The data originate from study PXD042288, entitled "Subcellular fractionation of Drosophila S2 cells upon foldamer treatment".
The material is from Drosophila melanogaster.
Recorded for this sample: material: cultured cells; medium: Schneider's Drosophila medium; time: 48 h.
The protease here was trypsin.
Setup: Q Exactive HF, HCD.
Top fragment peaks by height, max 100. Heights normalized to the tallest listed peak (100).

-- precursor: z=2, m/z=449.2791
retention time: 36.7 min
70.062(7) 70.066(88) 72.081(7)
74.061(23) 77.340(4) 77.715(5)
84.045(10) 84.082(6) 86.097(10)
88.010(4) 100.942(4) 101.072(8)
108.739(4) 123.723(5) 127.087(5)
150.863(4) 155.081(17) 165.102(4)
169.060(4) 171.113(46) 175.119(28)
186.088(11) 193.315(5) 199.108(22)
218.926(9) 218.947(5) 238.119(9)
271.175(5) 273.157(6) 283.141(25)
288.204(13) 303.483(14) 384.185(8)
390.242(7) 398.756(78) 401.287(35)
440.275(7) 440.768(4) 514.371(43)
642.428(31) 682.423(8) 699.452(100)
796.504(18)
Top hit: TPGQILIR, probability 99%
Modified residues: none
Monoisotopic mass: 896.5444 Da
Precursor mass error: -0.8 ppm
Source protein: Aldo-keto reductase 1B (Ar1, M9PF61)
Location: 277-284
Organism: Drosophila melanogaster
Observed mass: 896.544 Da
Stretches of unproven order: none
What each peak is:
- imm. P, 70.066
- a1, 74.061
- imm. Q-NH3, 84.045
- imm. L/I, 86.097
- imm. Q, 101.072
- int. PG-CO, 127.087
- int. PG, 155.081
- a2, 171.113
- y1, 175.119
- int. GQ, 186.088
- b2, 199.108
- b3-H2O, 238.119
- y2-NH3, 271.175
- int. PGQ, 283.141
- y2, 288.204
- b4, 384.185
- y7-NH3^2, 390.242
- y7^2, 398.756
- y3, 401.287
- p-H2O^2, 440.275
- p-NH3^2, 440.768
- y4, 514.371
- y5, 642.428
- y6-NH3, 682.423
- y6, 699.452
- y7, 796.504